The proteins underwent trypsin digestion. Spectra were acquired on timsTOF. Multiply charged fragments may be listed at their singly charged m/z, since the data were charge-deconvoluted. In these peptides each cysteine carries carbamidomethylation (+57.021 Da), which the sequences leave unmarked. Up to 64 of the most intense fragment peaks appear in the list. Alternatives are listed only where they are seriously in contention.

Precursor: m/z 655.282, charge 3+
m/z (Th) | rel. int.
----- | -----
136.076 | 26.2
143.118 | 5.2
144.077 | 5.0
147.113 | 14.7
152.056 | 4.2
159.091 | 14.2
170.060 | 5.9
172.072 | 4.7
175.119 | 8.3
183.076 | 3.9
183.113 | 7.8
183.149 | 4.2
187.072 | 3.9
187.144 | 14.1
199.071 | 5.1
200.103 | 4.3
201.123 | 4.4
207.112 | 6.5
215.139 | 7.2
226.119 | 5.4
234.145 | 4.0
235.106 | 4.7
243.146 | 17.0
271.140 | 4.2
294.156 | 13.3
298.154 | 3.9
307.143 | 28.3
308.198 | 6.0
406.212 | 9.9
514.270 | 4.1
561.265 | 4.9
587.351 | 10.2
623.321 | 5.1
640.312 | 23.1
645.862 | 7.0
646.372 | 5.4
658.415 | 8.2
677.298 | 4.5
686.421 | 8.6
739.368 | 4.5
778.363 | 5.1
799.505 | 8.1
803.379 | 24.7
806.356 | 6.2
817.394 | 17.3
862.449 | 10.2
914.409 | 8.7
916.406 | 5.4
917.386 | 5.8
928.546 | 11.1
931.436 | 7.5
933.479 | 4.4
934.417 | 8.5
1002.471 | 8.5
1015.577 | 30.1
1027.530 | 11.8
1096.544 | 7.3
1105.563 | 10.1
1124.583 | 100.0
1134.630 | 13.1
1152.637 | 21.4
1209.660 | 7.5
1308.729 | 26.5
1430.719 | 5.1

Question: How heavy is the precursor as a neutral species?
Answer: 1962.824 Da [(m/z − 1.00728) × 3].

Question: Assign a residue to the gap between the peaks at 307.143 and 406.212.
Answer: Delta = 99.069; match: valine (V) (residue mass 99.068).

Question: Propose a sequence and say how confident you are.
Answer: WKDENCEAQYSFVCK [99%]

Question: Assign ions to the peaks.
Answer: {"307.143": "y2", "136.076": "Imm-Y", "803.379": "y6", "640.312": "y5", "147.113": "y1", "159.091": "Imm-W", "406.212": "y3", "914.409": "y7-NH3", "1002.471": "y8", "931.436": "y7", "298.154": "b2-NH3"}

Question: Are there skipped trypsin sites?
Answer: 1, located after K2.